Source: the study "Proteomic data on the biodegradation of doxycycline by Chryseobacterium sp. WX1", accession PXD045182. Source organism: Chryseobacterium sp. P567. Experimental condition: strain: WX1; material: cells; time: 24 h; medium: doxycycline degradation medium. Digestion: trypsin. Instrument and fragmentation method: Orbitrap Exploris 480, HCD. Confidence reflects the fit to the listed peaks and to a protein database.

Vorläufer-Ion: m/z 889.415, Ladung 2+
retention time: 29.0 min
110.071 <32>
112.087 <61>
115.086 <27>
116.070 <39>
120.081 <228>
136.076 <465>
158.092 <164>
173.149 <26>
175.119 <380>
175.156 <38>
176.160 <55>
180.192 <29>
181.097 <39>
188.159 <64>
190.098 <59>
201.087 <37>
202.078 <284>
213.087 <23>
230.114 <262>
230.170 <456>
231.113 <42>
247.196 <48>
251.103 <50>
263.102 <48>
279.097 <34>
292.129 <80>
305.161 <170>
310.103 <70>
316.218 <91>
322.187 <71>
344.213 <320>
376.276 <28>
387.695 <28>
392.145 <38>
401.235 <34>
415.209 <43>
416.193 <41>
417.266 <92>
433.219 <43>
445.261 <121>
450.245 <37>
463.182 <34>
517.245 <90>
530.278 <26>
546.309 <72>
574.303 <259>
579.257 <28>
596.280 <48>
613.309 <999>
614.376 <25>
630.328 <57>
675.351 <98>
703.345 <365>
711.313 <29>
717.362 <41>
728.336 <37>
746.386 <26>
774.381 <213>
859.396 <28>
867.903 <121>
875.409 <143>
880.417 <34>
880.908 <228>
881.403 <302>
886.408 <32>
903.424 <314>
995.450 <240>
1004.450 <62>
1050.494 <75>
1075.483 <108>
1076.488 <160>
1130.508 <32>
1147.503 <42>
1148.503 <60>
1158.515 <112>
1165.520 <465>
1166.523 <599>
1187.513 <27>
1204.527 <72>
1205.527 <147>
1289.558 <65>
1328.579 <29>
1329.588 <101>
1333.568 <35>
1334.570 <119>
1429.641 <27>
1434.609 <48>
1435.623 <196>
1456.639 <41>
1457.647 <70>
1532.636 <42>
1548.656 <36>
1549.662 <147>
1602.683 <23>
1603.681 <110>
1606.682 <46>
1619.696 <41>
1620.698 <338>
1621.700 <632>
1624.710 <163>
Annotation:
R-NH3 immonium 112.087
F immonium 120.081
Y immonium 136.076
y1-NH3 158.092
y1 175.119
int EA 201.087
whole tag 230.170
int DY-CO 251.103
int FD 263.102
int DY 279.097
int YQ 292.129
y2-NH3 305.161
a1 316.218
y2 322.187
b1 344.213
int EFD 392.145
a2 417.266
y3-NH3 433.219
b2 445.261
y3 450.245
int AEFD 463.182
a3 546.309
b3 574.303
y4-NH3 596.280
y4 613.309
a4 675.351
b4 703.345
y5-NH3 711.313
y5 728.336
a5 746.386
b5 774.381
y6 875.409
prec-H2O²⁺ 880.417
prec-NH3²⁺ 880.908
prec-NH3²⁺ 13C 881.403
b6 903.424
y7 1004.450
b7 1050.494
y8 1075.483
b8-H2O 1147.503
b8-NH3 1148.503
b8 1165.520
b8 13C 1166.523
y9 1204.527
b9 1328.579
y10 1333.568
y11 1434.609
b10 1456.639
b10 13C 1457.647
Peptide call: [TMT6plex]-NTEEAEFDYQFR
Match confidence: confident
Modified residues: a TMT 6/10/11-plex tag on the N-terminus; Backbone bonds with an ion: 11 of 11; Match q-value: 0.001; Protein: Carboxypeptidase-like regulatory domain-containing protein (EU348_16000, A0A411DQE6); Position in protein: 562-573; Observed mass: 1776.815 Da